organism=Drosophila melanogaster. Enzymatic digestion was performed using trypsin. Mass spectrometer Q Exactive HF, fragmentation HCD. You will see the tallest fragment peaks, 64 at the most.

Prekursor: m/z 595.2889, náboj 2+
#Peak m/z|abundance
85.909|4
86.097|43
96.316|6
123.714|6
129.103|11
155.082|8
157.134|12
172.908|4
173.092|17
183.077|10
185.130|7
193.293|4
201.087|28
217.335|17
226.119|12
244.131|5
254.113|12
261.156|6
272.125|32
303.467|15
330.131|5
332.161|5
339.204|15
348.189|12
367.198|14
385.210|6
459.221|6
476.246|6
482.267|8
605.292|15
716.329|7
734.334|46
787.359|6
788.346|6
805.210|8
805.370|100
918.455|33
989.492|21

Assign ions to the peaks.
805.370 -> y7, 734.334 -> y6, 86.097 -> immonium L/I, 918.455 -> y8, 272.125 -> b3, 201.087 -> b2, 989.492 -> y9, 173.092 -> a2, 605.292 -> y5, 367.198 -> b4-H2O, 348.189 -> y3, 254.113 -> b3-H2O, 157.134 -> AL-CO internal, 129.103 -> y1-H2O, 183.077 -> b2-H2O, 185.130 -> AL internal, 716.329 -> y6-H2O, 476.246 -> y4, 788.346 -> y7-NH3, 459.221 -> y4-NH3, 787.359 -> y7-H2O, 261.156 -> y2, 385.210 -> b4, 330.131 -> AEE internal, 244.131 -> a3

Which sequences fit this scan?
EAALAEEQSNK
Match confidence: high

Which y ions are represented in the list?
y2, y3, y4, y5, y6, y7, y8 and y9.

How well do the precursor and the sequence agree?
A theoretical m/z of 595.2884 puts the error at +0.8 ppm.